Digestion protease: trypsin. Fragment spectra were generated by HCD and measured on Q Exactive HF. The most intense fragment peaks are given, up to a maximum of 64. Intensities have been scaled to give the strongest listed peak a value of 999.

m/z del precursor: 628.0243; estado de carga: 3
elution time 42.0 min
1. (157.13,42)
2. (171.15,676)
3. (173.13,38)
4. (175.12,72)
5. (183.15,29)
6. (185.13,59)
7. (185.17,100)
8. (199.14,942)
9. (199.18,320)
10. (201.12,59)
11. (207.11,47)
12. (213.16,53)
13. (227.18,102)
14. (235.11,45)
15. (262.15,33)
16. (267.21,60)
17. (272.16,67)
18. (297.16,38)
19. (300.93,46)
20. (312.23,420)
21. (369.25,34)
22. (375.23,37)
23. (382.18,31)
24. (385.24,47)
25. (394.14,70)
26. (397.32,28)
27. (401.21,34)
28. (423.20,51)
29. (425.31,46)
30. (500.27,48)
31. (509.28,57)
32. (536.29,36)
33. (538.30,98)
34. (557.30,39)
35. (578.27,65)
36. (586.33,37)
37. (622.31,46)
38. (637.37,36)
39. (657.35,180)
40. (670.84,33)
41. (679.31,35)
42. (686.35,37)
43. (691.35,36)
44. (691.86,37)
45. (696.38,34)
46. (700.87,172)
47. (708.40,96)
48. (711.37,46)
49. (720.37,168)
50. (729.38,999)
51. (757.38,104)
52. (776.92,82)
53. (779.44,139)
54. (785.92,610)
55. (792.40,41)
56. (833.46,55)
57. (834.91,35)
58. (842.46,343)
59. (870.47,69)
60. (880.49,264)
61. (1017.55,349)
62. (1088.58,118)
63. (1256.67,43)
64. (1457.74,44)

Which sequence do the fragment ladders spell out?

The precursor has m/z 628.0243 and charge 3+, which gives a neutral mass of 1881.051 Da.

y ladder (C-terminus first), start = water + proton (19.018):
y1 175.12: +156.10 = R
y2 262.15: +87.03 = S
y3 375.23: +113.08 = L/I
y4 538.30: +163.07 = Y
y5 637.37: +99.07 = V
y6 708.40: +71.03 = A
y7 779.44: +71.04 = A
y8 880.49: +101.05 = T
y9 1017.55: +137.06 = H
y10 1088.58: +71.03 = A
y12 1256.67: +168.09 = possibly A + P
y(n) 1457.74: +201.07 = possibly N + S
From the end of the y ladder to the whole peptide (MH+): 424.32 = an open gap

b series | from N-terminus | start H+ (1.007):
b2 199.14: +198.13 = a mass that would fit V + V
b3 312.23: +113.09 = L/I
b4 425.31: +113.08 = L/I

Combined: <198.13>LL<201.07><168.09>AHTAAVYLSR. These steps give only the mass of each gap. Read L as L or I.

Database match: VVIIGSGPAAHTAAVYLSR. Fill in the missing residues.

198.13: VV, 198.137 by calculation
201.07: GSG, 201.075 by calculation
168.09: PA, 168.090 by calculation
The whole peptide comes to 1881.047 Da, against 1881.051 measured.

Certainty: 0.99
Matched peaks: 729.38 is y15^2 | 199.14 is b2 | 171.15 is a2 | 785.92 is y16^2 | 312.23 is b3 | 1017.55 is y9 | 842.46 is y17^2 | 199.18 is II-CO internal | 880.49 is y8 | 657.35 is y13^2 | 700.87 is y14^2 | 720.37 is y15-H2O^2 | 779.44 is y7 | 1088.58 is y10 | 227.18 is II internal | 185.17 is VI-CO internal | 538.30 is y4 | 708.40 is y6 | 776.92 is y16-H2O^2 | 175.12 is y1 | 201.12 is LS internal | 509.28 is y9^2 | 833.46 is y17-H2O^2 | 213.16 is VI internal | 500.27 is y9-H2O^2 | 425.31 is b4 | 1457.74 is y15 | 1256.67 is y12 | 297.16 is GPAA internal | 173.13 is LS-CO internal | 691.86 is y14-H2O^2 | 375.23 is y3 | 637.37 is y5 | 536.29 is y10-NH3^2 | 262.15 is y2 | 397.32 is a4